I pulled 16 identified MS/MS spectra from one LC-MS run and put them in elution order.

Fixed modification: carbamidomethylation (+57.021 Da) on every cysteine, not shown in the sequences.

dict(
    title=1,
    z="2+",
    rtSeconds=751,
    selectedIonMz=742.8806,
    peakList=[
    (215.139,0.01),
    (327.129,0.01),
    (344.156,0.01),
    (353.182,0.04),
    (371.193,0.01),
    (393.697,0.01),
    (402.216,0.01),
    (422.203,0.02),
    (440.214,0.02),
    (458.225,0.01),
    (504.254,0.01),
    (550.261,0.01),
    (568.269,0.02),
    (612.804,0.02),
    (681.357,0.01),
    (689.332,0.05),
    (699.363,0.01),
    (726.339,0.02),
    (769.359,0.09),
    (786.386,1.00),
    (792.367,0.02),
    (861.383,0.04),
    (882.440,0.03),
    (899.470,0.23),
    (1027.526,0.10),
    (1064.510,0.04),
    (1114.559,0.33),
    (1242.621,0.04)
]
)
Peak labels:
504.254	y4+
689.332	y6+
786.386	y7+
393.697	y7++
899.470	y8+
1027.526	y9+
1114.559	y10+
1242.621	y11+
371.193	b3+
458.225	b4+
699.363	b6+
769.359	y7-NH3+
882.440	y8-NH3+
612.804	y11-H2O++
353.182	b3-H2O+
440.214	b4-H2O+
568.269	b5-H2O+
681.357	b6-H2O+
215.139	a2+
344.156	QSQ internal
Suggested sequence: ELQSQLPGQNNTR
Assignment confidence: probable
Other contenders: none
Intensity explained: 92%
Bond coverage: 7 of 12
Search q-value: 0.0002

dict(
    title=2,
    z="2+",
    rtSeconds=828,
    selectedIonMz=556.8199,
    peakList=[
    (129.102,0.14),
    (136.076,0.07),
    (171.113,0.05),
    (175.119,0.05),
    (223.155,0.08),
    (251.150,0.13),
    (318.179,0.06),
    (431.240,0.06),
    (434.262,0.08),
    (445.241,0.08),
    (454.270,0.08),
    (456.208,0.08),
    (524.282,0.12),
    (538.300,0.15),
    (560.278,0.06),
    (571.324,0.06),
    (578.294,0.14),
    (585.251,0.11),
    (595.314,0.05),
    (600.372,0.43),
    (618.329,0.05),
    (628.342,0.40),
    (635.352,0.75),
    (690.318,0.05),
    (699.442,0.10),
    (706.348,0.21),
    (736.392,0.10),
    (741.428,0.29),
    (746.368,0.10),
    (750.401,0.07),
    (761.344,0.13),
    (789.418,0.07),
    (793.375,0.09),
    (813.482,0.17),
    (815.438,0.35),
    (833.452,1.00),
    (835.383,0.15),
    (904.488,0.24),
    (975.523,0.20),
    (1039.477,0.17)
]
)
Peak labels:
600.372	y5+
699.442	y6+
813.482	y7+
129.102	y1-H2O+
Suggested sequence: ADLNVPLDKK
Assignment confidence: probable
Other contenders: none
Intensity explained: 12%
Bond coverage: 3 of 9
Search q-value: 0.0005
Source protein: Phosphoglycerate kinase (A6XGS2)

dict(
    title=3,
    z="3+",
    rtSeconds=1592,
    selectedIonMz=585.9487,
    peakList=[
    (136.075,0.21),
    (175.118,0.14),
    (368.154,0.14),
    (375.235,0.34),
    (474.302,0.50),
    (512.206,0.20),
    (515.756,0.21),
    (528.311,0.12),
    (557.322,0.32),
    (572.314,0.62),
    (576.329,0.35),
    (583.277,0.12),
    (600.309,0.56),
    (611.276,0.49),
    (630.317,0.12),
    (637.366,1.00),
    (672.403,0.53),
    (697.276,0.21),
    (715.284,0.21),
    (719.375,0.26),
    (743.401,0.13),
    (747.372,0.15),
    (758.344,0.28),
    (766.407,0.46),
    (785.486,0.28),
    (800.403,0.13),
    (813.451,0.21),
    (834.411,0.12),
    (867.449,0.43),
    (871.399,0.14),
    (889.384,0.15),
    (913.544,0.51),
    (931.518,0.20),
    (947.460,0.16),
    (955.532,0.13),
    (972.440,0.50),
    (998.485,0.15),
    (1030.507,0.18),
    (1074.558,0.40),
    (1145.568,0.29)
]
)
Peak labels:
175.118	y1+
375.235	y3+
474.302	y4+
637.366	y5+
766.407	y6+
867.449	y7+
1145.568	y9+
512.206	b5+
611.276	b6+
758.344	b7+
889.384	b8+
583.277	a6+
136.075	imm. Y
Suggested sequence: TGSEHVFMTEYVVTR
Assignment confidence: secure
Other contenders: none
Intensity explained: 40%
Bond coverage: 9 of 14
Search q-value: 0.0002
Source protein: Mitogen-activated protein kinase (PPAR00522_LOCUS22806, A0A7S0YYC0)

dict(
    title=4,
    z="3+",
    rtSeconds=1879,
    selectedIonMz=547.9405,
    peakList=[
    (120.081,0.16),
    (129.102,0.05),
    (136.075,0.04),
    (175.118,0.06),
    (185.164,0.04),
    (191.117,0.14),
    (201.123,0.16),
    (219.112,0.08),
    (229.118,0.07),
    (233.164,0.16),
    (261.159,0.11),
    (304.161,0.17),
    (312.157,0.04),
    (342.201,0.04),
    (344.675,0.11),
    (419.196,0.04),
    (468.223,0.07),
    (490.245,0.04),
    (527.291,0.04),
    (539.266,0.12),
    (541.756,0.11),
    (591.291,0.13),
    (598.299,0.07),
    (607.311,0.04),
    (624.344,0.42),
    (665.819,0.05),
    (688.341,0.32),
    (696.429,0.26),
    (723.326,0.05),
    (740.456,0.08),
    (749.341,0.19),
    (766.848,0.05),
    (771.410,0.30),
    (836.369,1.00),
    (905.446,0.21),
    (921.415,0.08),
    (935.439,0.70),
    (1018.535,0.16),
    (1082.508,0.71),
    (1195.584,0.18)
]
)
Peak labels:
175.118	y1+
304.161	y2+
749.341	y6+
836.369	y7+
935.439	y8+
468.223	y8++
1082.508	y9+
541.756	y9++
1195.584	y10+
598.299	y10++
219.112	b2+
191.117	a2+
201.123	EV-CO internal
229.118	EV internal
233.164	IF-CO internal
261.159	IF internal
342.201	EVI internal
120.081	imm. F
Suggested sequence: AFEVIFVSSDKDER
Assignment confidence: secure
Other contenders: none
Intensity explained: 61%
Bond coverage: 8 of 13
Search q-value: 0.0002
Source protein: Thioredoxin domain-containing protein (PPAR00522_LOCUS5615, A0A7S0UU34)

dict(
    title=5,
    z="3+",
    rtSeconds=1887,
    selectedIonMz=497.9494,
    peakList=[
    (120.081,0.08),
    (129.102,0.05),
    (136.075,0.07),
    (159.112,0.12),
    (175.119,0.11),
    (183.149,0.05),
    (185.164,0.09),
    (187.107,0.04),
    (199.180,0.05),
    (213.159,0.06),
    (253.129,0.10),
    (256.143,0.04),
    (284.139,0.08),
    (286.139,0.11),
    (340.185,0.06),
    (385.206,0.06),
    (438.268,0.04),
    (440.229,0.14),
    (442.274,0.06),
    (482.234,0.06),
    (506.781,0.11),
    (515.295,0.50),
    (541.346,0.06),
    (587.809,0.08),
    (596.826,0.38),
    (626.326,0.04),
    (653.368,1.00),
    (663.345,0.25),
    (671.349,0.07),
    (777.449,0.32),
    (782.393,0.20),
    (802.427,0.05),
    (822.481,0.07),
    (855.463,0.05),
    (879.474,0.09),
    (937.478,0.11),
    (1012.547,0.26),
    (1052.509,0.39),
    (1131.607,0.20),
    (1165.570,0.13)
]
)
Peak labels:
175.119	y1+
663.345	y5+
515.295	y8++
596.826	y9++
653.368	y10++
187.107	b2+
802.427	y6-NH3+
1012.547	y8-NH3+
506.781	y8-NH3++
159.112	a2+
185.164	VL-CO internal
213.159	VL internal
136.075	imm. Y
Suggested sequence: SVLYPLRPIYDR
Assignment confidence: probable
Other contenders: none
Intensity explained: 52%
Bond coverage: 5 of 11
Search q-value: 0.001
Source protein: EF hand associated type-2 domain-containing protein (PPAR00522_LOCUS16988, A0A7S0YKH0)

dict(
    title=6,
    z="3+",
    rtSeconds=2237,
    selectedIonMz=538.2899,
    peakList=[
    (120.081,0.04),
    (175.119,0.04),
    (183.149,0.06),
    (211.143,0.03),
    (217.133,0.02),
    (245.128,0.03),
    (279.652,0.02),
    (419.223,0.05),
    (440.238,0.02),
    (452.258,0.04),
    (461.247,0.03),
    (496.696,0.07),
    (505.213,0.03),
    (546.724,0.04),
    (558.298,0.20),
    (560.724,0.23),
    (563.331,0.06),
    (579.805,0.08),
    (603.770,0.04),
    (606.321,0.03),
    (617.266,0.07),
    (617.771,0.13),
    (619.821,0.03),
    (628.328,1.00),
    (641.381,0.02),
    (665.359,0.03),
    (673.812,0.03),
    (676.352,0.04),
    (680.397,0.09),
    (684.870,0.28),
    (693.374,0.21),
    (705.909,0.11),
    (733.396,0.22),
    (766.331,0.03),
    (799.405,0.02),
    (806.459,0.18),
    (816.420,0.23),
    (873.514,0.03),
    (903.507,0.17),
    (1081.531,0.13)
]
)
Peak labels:
175.119	y1+
816.420	y8+
579.805	y10++
628.328	y11++
419.223	y11+++
684.870	y12++
733.396	y13++
245.128	b2+
619.821	y11-NH3++
676.352	y12-NH3++
217.133	a2+
183.149	PL-CO internal
211.143	PL internal
440.238	PWR internal
120.081	imm. F
Suggested sequence: FPLPWRPASIGTDR
Assignment confidence: probable
Other contenders: none
Intensity explained: 51%
Bond coverage: 6 of 13
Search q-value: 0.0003
Source protein: MTHFR SAM-binding regulatory domain-containing protein (PPAR00522_LOCUS14581, A0A7S0YJX9)

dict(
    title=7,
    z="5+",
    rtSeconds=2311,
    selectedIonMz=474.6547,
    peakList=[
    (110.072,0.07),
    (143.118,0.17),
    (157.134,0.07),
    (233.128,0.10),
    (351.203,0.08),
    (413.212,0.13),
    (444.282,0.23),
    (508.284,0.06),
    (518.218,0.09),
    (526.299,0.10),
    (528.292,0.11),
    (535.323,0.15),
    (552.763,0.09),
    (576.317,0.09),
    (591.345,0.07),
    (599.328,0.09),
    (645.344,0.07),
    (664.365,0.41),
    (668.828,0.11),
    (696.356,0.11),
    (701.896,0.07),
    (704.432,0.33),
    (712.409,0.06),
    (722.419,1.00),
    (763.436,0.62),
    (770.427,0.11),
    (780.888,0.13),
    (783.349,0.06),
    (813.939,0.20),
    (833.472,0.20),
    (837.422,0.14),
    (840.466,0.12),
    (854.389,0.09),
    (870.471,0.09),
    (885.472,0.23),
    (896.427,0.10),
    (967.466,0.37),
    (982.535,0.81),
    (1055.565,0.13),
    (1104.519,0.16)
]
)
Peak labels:
413.212	y3+
526.299	y4+
722.419	y6+
885.472	y7+
982.535	y8+
701.896	y12++
770.427	y13++
813.939	y14++
967.466	b9+
508.284	y4-H2O+
143.118	a2+
576.317	PVLHE internal
110.072	imm. H
Suggested sequence: LGIADCLSHGLLHPYPVLHEK
Assignment confidence: probable
Other contenders: none
Intensity explained: 46%
Bond coverage: 8 of 20
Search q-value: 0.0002
Source protein: Peptidase M24 domain-containing protein (PPAR00522_LOCUS16240, A0A7S0V915)

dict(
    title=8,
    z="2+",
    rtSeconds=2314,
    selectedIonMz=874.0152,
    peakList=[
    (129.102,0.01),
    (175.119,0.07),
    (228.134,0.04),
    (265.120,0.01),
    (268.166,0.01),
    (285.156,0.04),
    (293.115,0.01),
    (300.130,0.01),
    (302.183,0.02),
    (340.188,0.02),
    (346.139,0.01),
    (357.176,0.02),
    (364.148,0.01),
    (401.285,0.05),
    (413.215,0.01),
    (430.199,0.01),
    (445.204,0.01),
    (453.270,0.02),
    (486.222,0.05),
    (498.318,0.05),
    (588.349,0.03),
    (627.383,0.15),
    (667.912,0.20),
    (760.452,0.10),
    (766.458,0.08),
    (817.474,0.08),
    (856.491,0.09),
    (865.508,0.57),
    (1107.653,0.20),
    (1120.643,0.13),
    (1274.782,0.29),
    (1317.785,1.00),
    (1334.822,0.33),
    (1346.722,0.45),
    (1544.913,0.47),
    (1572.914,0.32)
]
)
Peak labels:
175.119	y1+
401.285	y3+
627.383	y5+
498.318	y8++
1334.822	y11+
667.912	y11++
760.452	y13++
817.474	y14++
228.134	b2+
285.156	b3+
413.215	b4+
1120.643	b10+
1572.914	b14+
766.458	y6-NH3+
1107.653	y9-NH3+
1317.785	y11-NH3+
1544.913	a14+
865.508	parent-NH3++
300.130	NGQ internal
340.188	PLE internal
453.270	PLEL internal
Suggested sequence: LNGQPLELVRPELLR
Assignment confidence: secure
Other contenders: none
Intensity explained: 79%
Bond coverage: 8 of 14
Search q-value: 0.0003
Source protein: Small ribosomal subunit protein uS9c (PPAR00522_LOCUS15566, A0A6U0XC29)

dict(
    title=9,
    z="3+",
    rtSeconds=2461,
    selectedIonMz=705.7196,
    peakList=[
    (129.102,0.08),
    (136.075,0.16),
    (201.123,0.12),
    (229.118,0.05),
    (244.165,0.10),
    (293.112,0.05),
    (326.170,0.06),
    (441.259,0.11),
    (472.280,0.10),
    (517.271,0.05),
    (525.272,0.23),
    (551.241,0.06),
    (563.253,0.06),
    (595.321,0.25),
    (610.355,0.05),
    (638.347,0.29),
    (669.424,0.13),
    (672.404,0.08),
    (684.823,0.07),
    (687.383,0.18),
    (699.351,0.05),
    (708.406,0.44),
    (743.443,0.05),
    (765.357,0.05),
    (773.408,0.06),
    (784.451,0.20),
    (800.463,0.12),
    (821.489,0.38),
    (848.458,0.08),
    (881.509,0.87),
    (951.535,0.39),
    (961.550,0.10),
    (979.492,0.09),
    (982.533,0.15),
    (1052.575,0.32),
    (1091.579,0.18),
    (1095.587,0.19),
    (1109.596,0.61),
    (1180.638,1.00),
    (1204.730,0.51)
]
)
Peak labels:
244.165	y2+
669.424	y6+
784.451	y7+
881.509	y8+
441.259	y8++
1204.730	y11+
563.253	b6+
129.102	y1-H2O+
326.170	IPD internal
638.347	PDLAQL internal
136.075	imm. Y
Suggested sequence: AAYEGAYGKPLIPDLAQLPK
Assignment confidence: probable
Other contenders: none
Intensity explained: 32%
Bond coverage: 6 of 19
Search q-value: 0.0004
Source protein: Mitochondrial-processing peptidase subunit alpha (PPAR00522_LOCUS2556, A0A7S0UQ24)

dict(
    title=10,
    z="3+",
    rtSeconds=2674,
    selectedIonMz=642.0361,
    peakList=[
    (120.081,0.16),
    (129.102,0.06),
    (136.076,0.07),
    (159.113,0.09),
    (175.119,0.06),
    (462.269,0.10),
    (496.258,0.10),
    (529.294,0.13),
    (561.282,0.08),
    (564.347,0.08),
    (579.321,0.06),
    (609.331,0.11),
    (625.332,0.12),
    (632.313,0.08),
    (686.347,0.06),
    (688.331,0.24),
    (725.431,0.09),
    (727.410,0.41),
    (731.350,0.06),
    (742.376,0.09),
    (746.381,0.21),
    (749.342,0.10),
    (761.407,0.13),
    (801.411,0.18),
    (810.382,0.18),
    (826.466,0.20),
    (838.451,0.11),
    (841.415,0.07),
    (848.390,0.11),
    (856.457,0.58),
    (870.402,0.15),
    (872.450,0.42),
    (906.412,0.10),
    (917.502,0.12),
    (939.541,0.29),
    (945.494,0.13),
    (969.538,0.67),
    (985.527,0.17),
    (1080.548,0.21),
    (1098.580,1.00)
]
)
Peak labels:
725.431	y7+
826.466	y8+
939.541	y9+
688.331	b6+
801.411	b7+
872.450	b8+
985.527	b9+
129.102	y1-H2O+
564.347	y5-NH3+
Suggested sequence: KAMLEDIAILTGSHLIAK
Assignment confidence: probable
Other contenders: none
Intensity explained: 24%
Bond coverage: 6 of 17
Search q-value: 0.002
Source protein: Uncharacterized protein (PPAR00522_LOCUS17407, A0A7S0VAL2)

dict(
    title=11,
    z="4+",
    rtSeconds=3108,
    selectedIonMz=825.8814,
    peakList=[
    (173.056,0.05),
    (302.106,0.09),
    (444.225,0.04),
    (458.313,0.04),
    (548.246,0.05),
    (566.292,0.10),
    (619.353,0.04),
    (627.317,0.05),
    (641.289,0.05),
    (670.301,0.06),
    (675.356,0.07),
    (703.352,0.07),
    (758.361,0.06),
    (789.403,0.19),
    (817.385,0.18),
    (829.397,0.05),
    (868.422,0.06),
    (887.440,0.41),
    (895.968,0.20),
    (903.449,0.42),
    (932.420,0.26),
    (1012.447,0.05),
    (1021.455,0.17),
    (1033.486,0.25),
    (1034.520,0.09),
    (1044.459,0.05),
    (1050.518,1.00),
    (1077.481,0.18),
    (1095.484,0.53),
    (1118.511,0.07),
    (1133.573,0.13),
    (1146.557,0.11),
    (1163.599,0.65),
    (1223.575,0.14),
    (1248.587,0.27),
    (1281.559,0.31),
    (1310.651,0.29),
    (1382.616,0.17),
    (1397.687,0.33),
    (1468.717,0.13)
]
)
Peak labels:
566.292	y5+
703.352	y6+
932.420	y8+
1095.484	y9+
548.246	y9++
1281.559	y10+
641.289	y10++
1382.616	y11+
173.056	b2+
1012.447	y17-NH3++
1118.511	y19-NH3++
1248.587	y21-H2O++
Suggested sequence: GDEASDVLNFVLKDEATNTWYDNHGTNFK
Assignment confidence: probable
Other contenders: none
Intensity explained: 26%
Bond coverage: 7 of 28
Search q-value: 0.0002
Source protein: Alpha-glucan water dikinase-like N-terminal Ig-like domain-containing protein (PPAR00522_LOCUS11356, A0A7S0UXU7)

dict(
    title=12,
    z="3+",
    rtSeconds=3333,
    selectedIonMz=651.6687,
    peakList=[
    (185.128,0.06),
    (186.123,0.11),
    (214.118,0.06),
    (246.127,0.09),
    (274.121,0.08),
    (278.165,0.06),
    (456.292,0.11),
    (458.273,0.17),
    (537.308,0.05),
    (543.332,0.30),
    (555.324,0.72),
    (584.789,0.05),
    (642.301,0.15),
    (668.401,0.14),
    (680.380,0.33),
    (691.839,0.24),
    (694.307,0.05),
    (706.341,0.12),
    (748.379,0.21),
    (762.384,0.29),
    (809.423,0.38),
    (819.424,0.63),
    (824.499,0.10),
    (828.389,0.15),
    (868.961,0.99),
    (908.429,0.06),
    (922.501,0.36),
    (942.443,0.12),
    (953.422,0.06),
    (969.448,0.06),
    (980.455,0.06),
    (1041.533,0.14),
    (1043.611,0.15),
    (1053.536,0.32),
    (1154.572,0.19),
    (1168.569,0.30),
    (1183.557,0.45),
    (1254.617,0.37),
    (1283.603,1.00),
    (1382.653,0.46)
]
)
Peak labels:
456.292	y4+
543.332	y5+
680.380	y6+
809.423	y7+
922.501	y8+
1053.536	y9+
1168.569	y10+
584.789	y10++
1283.603	y11+
642.301	y11++
1382.653	y12+
691.839	y12++
748.379	y13++
828.389	y14++
185.128	b2+
246.127	IC-CO internal
274.121	IC internal
Suggested sequence: IAICLVDDMLEHSPLAR
Assignment confidence: secure
Other contenders: none
Intensity explained: 47%
Bond coverage: 12 of 16
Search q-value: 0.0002
Source protein: TOG domain-containing protein (PPAR00522_LOCUS16125, A0A7S0VCH6)

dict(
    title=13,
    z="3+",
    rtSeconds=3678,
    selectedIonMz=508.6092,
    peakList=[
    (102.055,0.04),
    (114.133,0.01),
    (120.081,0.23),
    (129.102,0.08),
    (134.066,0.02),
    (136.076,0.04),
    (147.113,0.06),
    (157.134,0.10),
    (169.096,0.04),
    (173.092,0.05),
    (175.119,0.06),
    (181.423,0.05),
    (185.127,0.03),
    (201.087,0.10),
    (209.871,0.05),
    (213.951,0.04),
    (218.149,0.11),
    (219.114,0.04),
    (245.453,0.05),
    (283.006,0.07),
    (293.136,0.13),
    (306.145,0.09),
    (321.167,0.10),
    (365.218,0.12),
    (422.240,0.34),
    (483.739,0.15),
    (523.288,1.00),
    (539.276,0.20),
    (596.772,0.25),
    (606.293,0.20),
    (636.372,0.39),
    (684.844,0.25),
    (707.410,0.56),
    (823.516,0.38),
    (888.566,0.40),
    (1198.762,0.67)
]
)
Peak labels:
147.113	y1+
218.149	y2+
365.218	y3+
422.240	y4+
523.288	y5+
636.372	y6+
707.410	y7+
129.102	y1-H2O+
157.134	AL-CO internal
173.092	EA-CO internal
185.127	AL internal
201.087	EA internal
219.114	AF internal
306.145	TGF internal
102.055	imm. E
120.081	imm. F
Suggested sequence: LGVEAFAEALTGFAK
Assignment confidence: secure
Other contenders: none
Intensity explained: 51%
Bond coverage: 7 of 14
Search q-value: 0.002
Source protein: T-complex protein 1 subunit zeta (PPAR00522_LOCUS15288, A0A7S0VF85)

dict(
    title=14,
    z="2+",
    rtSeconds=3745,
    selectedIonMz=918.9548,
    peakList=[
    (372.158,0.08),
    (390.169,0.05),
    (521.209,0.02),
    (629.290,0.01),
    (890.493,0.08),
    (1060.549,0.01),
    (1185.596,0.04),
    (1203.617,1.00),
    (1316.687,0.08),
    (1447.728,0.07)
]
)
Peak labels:
890.493	y7+
1203.617	y10+
1316.687	y11+
1447.728	y12+
390.169	b3+
521.209	b4+
1185.596	y10-H2O+
372.158	b3-H2O+
Suggested sequence: ELM(ox)MLPTDMALLWTR
Assignment confidence: probable
Other contenders: none
Intensity explained: 98%
Bond coverage: 4 of 14
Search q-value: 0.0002
Source protein: Cytochrome c peroxidase, mitochondrial (PPAR00522_LOCUS15961, A0A7S0V7B4)

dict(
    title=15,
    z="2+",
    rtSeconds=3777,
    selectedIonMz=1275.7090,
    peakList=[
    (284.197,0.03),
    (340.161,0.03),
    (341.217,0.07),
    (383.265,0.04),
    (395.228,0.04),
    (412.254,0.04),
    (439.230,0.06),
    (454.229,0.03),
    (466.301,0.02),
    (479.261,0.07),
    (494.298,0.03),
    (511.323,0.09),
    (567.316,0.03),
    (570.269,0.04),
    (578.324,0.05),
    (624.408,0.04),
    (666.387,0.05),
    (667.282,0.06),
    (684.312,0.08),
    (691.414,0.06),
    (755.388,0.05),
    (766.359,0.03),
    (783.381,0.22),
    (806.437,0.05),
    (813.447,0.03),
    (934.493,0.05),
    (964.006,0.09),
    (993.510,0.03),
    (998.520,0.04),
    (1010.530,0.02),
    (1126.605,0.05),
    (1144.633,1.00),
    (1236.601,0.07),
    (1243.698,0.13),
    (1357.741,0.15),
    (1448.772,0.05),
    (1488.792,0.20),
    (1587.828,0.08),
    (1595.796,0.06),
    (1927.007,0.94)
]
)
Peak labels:
479.261	y4+
578.324	y5+
691.414	y6+
806.437	y7+
934.493	y8+
1144.633	y10+
1243.698	y11+
1357.741	y12+
1488.792	y13+
1927.007	y19+
964.006	y19++
341.217	b3+
511.323	b5+
624.408	b6+
494.298	b5-NH3+
284.197	IGI internal
340.161	PGGGA internal
412.254	QIGI internal
439.230	PGGGAV internal
454.229	PLQD internal
567.316	PLQDL internal
Suggested sequence: LVQIGIPGGGAVMNVPLQDLVFGQK
Assignment confidence: secure
Other contenders: none
Intensity explained: 75%
Bond coverage: 12 of 24
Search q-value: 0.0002
Source protein: Enoyl reductase (ER) domain-containing protein (PPAR00522_LOCUS15430, A0A7S0VAU5)

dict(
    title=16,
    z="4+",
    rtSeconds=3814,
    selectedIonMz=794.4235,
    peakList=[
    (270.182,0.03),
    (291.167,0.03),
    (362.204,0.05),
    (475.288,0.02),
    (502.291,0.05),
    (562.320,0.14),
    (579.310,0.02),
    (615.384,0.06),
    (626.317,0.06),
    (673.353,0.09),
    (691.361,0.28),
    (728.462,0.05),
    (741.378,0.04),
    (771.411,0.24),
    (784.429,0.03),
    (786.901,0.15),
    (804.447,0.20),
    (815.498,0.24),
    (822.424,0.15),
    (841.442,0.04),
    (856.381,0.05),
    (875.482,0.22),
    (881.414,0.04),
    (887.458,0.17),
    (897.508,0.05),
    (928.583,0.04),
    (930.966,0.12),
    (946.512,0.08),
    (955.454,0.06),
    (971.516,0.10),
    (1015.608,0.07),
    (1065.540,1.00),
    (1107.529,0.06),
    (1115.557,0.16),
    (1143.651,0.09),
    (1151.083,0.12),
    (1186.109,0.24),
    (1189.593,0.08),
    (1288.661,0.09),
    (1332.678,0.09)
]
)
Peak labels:
291.167	y3+
362.204	y4+
475.288	y5+
562.320	y6+
691.361	y7+
804.447	y8+
875.482	y9+
946.512	y10+
1288.661	y14+
270.182	b3+
897.508	b9+
887.458	b16++
1065.540	b20++
1186.109	b23++
673.353	y7-H2O+
Suggested sequence: VGLVGEKVDLTYAYQHLGADVAALESLASGK
Assignment confidence: probable
Other contenders: none
Intensity explained: 55%
Bond coverage: 13 of 30
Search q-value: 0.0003
Source protein: 4Fe-4S Mo/W bis-MGD-type domain-containing protein (PPAR00522_LOCUS2517, A0A7S0YAQ0)

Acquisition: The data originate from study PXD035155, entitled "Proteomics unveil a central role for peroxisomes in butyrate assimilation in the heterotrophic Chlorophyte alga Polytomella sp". Sample source (organism): Polytomella sp. SAG 198.80. Sample conditions: strain: SAG 198.80; material: cells; medium: HBP medium with butyrate (1 gC/L); time: exponential growth phase. The proteins underwent trypsin digestion. Instrument used: Q Exactive HF.